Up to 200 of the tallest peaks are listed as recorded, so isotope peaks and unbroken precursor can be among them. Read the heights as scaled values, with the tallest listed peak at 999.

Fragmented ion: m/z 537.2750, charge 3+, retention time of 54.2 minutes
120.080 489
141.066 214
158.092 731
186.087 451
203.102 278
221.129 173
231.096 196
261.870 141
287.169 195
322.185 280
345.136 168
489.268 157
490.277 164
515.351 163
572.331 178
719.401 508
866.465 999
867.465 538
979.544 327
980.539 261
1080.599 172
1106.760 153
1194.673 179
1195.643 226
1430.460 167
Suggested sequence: NATENTIFFHIFR, 99%
PTMs: none; Elemental formula: C75H108N20O20; Monoisotopic mass: 1608.8049 Da; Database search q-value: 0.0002; Order not fixed by the main ion series: N1-A2, T3-N5, H10-I11, F12-R13
Fragment ions:
ion	m/z
imm(F)	120.080
a2	158.092
b2	186.087
internal TE-CO	203.102
internal TE	231.096
y2	322.185
y7^2	490.277
y4	572.331
y5	719.401
y6	866.465
y6 isotope	867.465
y7	979.544
y7 isotope	980.539
y8	1080.599

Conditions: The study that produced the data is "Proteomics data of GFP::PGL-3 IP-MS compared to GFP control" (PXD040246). The material is from Caenorhabditis elegans. Proteins were proteolysed with trypsin. Acquisition: HCD on Orbitrap Exploris 480.